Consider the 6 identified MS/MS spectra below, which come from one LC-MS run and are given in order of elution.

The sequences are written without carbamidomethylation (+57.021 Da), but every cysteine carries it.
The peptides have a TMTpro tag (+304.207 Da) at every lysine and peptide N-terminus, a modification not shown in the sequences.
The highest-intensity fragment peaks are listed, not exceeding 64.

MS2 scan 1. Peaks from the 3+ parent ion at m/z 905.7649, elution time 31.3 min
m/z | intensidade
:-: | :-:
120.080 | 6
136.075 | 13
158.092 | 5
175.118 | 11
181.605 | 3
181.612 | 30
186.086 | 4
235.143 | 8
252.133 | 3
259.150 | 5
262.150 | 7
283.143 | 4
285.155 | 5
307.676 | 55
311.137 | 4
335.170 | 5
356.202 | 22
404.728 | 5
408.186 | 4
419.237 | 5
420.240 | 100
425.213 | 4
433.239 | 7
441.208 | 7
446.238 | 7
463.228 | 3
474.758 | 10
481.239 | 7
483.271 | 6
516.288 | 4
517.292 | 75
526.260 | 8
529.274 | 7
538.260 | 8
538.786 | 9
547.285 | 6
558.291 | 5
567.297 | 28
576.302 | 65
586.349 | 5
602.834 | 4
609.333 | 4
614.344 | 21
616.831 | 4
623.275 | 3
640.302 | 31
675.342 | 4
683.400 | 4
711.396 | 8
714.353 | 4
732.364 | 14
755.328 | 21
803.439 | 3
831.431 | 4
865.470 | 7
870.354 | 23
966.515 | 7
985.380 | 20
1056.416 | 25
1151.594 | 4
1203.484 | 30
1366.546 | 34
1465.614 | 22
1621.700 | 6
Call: DPPPPGTQGVVYFADDDNTYSR
Chance of being right: 0.99
Also possible: -
Peak labels: 120.080 [immonium F] | 136.075 [immonium Y] | 158.092 [y1-NH3] | 175.118 [y1] | 186.086 [internal QG] | 252.133 [internal PPG] | 262.150 [y2] | 283.143 [internal YF-CO] | 285.155 [internal QGV] | 311.137 [internal YF] | 408.186 [y3-NH3] | 420.240 [b1] | 425.213 [y3] | 441.208 [internal PGTQG] | 446.238 [internal PPPPG] | 481.239 [internal VYFA] | 517.292 [b2] | 526.260 [y4] | 538.260 [internal PPGTQG] | 547.285 [internal PPPPGT] | 586.349 [a3] | 614.344 [b3] | 623.275 [y5-NH3] | 640.302 [y5] | 683.400 [a4] | 711.396 [b4] | 755.328 [y6] | 865.470 [b6] | 870.354 [y7] | 966.515 [b7] | 985.380 [y8] | 1056.416 [y9] | 1151.594 [b9] | 1203.484 [y10] | 1366.546 [y11] | 1465.614 [y12] | 1621.700 [y14]

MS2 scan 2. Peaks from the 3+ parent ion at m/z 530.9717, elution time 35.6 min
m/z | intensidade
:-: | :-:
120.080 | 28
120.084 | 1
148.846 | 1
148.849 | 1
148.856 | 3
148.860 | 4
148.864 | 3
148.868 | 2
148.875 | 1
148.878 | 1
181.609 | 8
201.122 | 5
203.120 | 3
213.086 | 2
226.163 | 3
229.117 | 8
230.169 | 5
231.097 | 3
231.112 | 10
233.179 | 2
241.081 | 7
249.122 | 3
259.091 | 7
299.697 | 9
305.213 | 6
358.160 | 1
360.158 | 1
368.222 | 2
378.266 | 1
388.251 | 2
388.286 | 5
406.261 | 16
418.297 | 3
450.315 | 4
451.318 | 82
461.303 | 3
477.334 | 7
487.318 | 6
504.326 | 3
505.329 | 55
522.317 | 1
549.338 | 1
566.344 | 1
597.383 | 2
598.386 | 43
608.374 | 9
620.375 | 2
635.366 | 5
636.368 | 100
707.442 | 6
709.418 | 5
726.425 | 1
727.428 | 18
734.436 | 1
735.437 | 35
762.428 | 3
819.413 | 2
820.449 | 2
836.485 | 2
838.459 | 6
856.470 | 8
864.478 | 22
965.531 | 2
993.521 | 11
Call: TVMVEEFK
Chance of being right: 0.99
Also possible: -
Peak labels: 120.080 [immonium F] | 201.122 [internal VE-CO] | 226.163 [y1++] | 229.117 [internal VE] | 231.097 [internal EE-CO] | 241.081 [internal EE-H2O] | 259.091 [internal EE] | 299.697 [y2++] | 305.213 [tag ion] | 358.160 [internal VEE] | 360.158 [internal MVE] | 378.266 [a1] | 406.261 [b1] | 451.318 [y1] | 477.334 [a2] | 487.318 [b2-H2O] | 505.329 [b2] | 598.386 [y2] | 608.374 [a3] | 636.368 [b3] | 707.442 [a4] | 709.418 [y3-H2O] | 727.428 [y3] | 735.437 [b4] | 836.485 [a5] | 838.459 [y4-H2O] | 856.470 [y4] | 864.478 [b5] | 965.531 [a6] | 993.521 [b6]

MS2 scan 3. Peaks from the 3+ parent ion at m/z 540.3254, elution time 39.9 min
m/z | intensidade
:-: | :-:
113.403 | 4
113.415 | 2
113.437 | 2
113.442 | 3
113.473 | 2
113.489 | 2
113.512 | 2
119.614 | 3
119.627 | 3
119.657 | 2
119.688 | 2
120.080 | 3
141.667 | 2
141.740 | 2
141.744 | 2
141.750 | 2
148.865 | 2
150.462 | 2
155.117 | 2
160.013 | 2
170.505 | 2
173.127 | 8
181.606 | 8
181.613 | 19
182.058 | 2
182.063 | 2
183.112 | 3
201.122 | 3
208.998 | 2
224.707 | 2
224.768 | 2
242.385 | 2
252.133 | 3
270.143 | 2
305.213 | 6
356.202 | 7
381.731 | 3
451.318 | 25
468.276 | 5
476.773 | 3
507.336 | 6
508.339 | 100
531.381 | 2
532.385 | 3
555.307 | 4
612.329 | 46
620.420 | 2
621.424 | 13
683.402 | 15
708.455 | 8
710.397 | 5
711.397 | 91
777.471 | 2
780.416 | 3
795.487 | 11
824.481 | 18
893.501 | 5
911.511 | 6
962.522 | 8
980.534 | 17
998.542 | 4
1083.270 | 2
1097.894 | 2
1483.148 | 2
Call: YSGVLSSIGK
Chance of being right: 0.99
Also possible: -
Peak labels: 173.127 [internal LS-CO] | 183.112 [internal LS-H2O] | 201.122 [internal LS] | 305.213 [tag ion] | 451.318 [y1] | 468.276 [b1] | 508.339 [y2] | 555.307 [b2] | 612.329 [b3] | 621.424 [y3] | 683.402 [a4] | 708.455 [y4] | 711.397 [b4] | 777.471 [y5-H2O] | 795.487 [y5] | 824.481 [b5] | 893.501 [b6-H2O] | 911.511 [b6] | 980.534 [b7-H2O] | 998.542 [b7]

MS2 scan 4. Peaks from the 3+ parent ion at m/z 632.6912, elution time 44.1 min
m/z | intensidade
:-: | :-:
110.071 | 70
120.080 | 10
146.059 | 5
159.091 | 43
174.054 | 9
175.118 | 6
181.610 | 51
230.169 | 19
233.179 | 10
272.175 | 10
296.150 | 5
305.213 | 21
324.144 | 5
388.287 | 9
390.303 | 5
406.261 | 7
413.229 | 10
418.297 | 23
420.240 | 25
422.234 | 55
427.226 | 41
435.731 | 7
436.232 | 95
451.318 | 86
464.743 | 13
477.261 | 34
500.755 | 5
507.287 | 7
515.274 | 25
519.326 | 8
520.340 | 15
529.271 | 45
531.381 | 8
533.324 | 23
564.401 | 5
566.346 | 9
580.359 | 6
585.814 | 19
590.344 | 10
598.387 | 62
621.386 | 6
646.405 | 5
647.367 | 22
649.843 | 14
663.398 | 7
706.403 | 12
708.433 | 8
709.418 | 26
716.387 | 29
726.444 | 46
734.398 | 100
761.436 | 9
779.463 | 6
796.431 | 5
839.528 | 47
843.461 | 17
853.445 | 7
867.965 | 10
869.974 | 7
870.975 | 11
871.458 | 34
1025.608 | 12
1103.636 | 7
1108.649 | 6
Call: GDIGSHWLQFK
Chance of being right: 0.98
Also possible: -
Peak labels: 110.071 [immonium H] | 120.080 [immonium F] | 159.091 [immonium W] | 296.150 [internal HW-CO] | 305.213 [tag ion] | 324.144 [internal HW] | 427.226 [b6-H2O++] | 436.232 [b6++] | 451.318 [y1] | 477.261 [b2] | 529.271 [b7++] | 585.814 [b8++] | 590.344 [b3] | 598.387 [y2] | 647.367 [b4] | 649.843 [b9++] | 706.403 [a5] | 708.433 [y3-H2O] | 709.418 [y3-NH3] | 716.387 [b5-H2O] | 726.444 [y3] | 734.398 [b5] | 839.528 [y4] | 843.461 [a6] | 853.445 [b6-H2O] | 871.458 [b6] | 1025.608 [y5]

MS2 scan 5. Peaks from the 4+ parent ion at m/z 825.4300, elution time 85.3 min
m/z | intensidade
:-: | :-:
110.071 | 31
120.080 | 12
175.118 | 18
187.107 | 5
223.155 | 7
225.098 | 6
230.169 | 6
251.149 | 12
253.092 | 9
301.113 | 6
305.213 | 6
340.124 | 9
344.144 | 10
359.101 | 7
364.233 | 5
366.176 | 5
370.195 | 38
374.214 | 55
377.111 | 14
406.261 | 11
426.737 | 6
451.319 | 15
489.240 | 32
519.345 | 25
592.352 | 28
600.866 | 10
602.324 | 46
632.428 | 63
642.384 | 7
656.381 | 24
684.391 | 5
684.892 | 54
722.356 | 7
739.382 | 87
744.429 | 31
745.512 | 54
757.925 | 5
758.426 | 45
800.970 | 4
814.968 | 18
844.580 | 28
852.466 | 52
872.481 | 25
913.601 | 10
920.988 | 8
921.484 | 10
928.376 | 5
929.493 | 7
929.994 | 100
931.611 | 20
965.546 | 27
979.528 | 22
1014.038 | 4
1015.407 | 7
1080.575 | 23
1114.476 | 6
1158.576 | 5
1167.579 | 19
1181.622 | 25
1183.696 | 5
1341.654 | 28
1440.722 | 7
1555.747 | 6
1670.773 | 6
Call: TLLIVSHDQGFLDDVCTDIIHLDAQR
Chance of being right: 0.99
Also possible: -
Peak labels: 110.071 [immonium H] | 120.080 [immonium F] | 175.118 [y1] | 187.107 [internal VS] | 223.155 [internal IH-CO] | 225.098 [internal SH] | 251.149 [internal IH] | 253.092 [internal HD] | 301.113 [internal DQG] | 305.213 [tag ion] | 340.124 [internal SHD] | 344.144 [internal LDD] | 359.101 [internal CTD-H2O] | 364.233 [internal IIH] | 366.176 [internal HLD] | 370.195 [y6++] | 374.214 [y3] | 377.111 [internal CTD] | 406.261 [b1] | 426.737 [y7++] | 489.240 [y4] | 519.345 [b2] | 592.352 [b8++] | 602.324 [y5] | 632.428 [b3] | 656.381 [b9++] | 684.892 [b10++] | 722.356 [y6-NH3] | 739.382 [y6] | 745.512 [b4] | 758.426 [b11++] | 814.968 [b12++] | 844.580 [b5] | 852.466 [y7] | 872.481 [b13++] | 913.601 [b6-H2O] | 920.988 [b14-H2O++] | 921.484 [b14-NH3++] | 929.994 [b14++] | 931.611 [b6] | 965.546 [y8] | 979.528 [b15++] | 1080.575 [y9] | 1158.576 [b18-H2O++] | 1167.579 [b18++] | 1181.622 [y10] | 1183.696 [b8] | 1341.654 [y11] | 1440.722 [y12] | 1555.747 [y13] | 1670.773 [y14]

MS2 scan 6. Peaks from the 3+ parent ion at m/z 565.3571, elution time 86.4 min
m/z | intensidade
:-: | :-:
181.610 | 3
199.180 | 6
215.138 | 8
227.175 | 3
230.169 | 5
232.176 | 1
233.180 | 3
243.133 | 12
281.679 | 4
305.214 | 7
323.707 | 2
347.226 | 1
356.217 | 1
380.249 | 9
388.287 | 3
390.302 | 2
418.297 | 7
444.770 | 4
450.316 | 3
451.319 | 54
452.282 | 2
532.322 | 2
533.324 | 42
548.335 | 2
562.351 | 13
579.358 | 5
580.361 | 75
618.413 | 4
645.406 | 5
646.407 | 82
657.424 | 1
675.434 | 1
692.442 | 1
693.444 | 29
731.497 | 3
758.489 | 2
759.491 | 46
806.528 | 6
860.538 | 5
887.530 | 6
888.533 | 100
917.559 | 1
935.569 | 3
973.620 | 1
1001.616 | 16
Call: LDILELLEK
Chance of being right: 0.99
Also possible: -
Peak labels: 199.180 [internal IL-CO] | 215.138 [internal LE-CO] | 227.175 [internal IL] | 243.133 [internal LE] | 281.679 [y2-H2O++] | 305.214 [tag ion] | 347.226 [y3++] | 356.217 [internal ILE] | 390.302 [a1] | 418.297 [b1] | 451.319 [y1] | 533.324 [b2] | 562.351 [y2-H2O] | 580.361 [y2] | 618.413 [a3] | 646.407 [b3] | 675.434 [y3-H2O] | 693.444 [y3] | 731.497 [a4] | 759.491 [b4] | 806.528 [y4] | 860.538 [a5] | 888.533 [b5] | 917.559 [y5-H2O] | 935.569 [y5] | 973.620 [a6] | 1001.616 [b6]

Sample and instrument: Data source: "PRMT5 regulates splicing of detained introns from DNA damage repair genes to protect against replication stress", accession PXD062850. The specimen is from Homo sapiens. Conditions of this sample: material: Merkel cell carcinoma cells. The enzyme used for digestion was trypsin. Fragmentation: HCD; instrument: Orbitrap Eclipse.